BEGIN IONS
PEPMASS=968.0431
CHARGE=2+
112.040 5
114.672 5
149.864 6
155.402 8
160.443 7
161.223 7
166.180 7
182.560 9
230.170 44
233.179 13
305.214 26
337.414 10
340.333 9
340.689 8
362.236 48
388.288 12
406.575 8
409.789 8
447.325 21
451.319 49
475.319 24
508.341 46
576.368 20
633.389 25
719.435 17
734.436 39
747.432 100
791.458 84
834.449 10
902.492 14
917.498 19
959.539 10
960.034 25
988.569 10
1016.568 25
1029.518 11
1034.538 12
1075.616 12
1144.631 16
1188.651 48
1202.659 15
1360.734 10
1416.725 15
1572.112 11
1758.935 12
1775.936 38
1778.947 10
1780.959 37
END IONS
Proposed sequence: [+304.2071]-GLTGNP[+15.9949]GVQGPEGK[+304.2071]
Match probability: 90%
Other possibilities: none close
PTMs: a TMTpro tag on the N-terminus, oxidation on P6 and a TMTpro tag on K14 | Chemical formula: C71[13C]14H141N19[15N]4O27 | Matched intensity: 63% | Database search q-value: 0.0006 | Observed mass: 1934.072 Da
Peaks accounted for: whole tag (305.214), b1 (362.236), a2 (447.325), y1 (451.319), b2 (475.319), y2 (508.341), b3 (576.368), b4 (633.389), a5 (719.435), y4 (734.436), b5 (747.432), y5 (791.458), y6-NH3 (902.492), b7 (917.498), a8 (988.569), b8 (1016.568), y8 (1075.616), b9 (1144.631), y9 (1188.651)

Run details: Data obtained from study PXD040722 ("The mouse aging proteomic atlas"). Organism: Mus musculus. Tissue pulverised in liquid nitrogen; whole-tissue lysate in Laemmli buffer or low-soluble fraction after SDS/water washes; S-Trap trypsin digestion, TMT16plex labelling, high-pH RP fractionation; nano-LC C18 on Orbitrap Fusion Lumos, positive DDA. Sample conditions: strain: C57BL/6J; genotype: wild type; mixed in run: ages 6, 15, 24 and 30 months. Digestion enzyme: trypsin. Instrument | Orbitrap Fusion Lumos.